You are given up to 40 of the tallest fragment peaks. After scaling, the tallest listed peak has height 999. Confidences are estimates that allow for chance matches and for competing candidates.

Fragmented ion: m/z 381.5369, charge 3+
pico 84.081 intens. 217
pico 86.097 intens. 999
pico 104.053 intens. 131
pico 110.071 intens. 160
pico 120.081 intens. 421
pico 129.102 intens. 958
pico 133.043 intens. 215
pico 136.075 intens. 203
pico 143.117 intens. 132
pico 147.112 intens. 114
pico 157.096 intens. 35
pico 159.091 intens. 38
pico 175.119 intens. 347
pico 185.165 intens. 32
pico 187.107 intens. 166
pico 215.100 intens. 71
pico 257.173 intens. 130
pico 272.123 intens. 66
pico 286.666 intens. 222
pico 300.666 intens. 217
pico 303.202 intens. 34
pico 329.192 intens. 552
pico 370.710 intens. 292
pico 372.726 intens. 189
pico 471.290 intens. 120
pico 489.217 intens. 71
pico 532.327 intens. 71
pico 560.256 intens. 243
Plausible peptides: {"GVDVLVAC[+57.0215]PGR": 0.99}
Modifications: carbamidomethylation on C8 | Precursor mass error: -2.2 ppm | Matched intensity: 58% | Backbone bonds with an ion: 6 of 10 | Precursor neutral mass: 1141.589 Da | Order taken from the database: G1-V2, V4-V6, P9-G10
Marked peaks:
Imm-L/I: 86.10
a2: 129.10
y3: 329.19
y1: 175.12
y5: 560.26
Imm-C(cam): 133.04
int(VD-CO): 187.11
int(VD): 215.10
y4: 489.22
b3: 272.12
b2: 157.10

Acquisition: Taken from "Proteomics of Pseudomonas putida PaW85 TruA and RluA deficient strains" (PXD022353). The analysed material came from Pseudomonas putida KT2440. Sample details: strain: PaW85 (KT2440 isogenic); material: whole cells; genotype: rluA deletion; medium: M9 glucose + casamino acids; time: mid-log phase. Enzyme used for proteolysis: trypsin. Measurements were performed with LTQ Orbitrap XL as the instrument.